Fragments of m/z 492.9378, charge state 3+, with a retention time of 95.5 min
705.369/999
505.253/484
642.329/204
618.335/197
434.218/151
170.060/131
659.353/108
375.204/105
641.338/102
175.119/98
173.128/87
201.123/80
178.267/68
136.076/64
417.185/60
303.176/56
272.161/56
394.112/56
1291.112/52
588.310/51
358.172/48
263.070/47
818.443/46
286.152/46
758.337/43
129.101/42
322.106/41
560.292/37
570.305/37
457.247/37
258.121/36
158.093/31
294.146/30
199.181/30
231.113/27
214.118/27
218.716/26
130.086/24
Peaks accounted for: 175.119: y1; 303.176: y2; 434.218: y3; 505.253: y4; 618.335: y5; 705.369: y6; 818.443: y7; 375.204: b3; 588.310: b5; 659.353: b6; 158.093: y1-NH3; 286.152: y2-NH3; 417.185: y3-NH3; 258.121: b2-H2O; 358.172: b3-NH3; 457.247: b4-NH3; 570.305: b5-H2O; 641.338: b6-H2O; 642.329: b6-NH3; 173.128: internal IS-CO; 201.123: internal IS; 214.118: internal VN; 272.161: internal AIS
Proposed peptide: QFVVNAISLAMQR
Chance of being right: 0.99
Modified residues: none
Elemental formula: C65H109N19O18S
Mass error: -0.2 ppm
Matched intensity: 81%
Precursor neutral mass: 1475.792 Da

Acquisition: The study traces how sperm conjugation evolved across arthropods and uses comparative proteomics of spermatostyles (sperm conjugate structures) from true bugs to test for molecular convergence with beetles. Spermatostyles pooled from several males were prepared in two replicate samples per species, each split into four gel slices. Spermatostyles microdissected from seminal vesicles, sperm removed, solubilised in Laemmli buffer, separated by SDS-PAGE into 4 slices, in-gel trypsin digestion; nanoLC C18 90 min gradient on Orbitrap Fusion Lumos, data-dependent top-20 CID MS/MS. Conditions of this sample: organism: Cuerna striata; material: spermatostyles (pooled from several males); extract: SDS-PAGE gel slice, in-gel tryptic digest; fraction: gel slice 3. The peptides come from proteins digested with trypsin. Analysis was carried out on Orbitrap Fusion Lumos.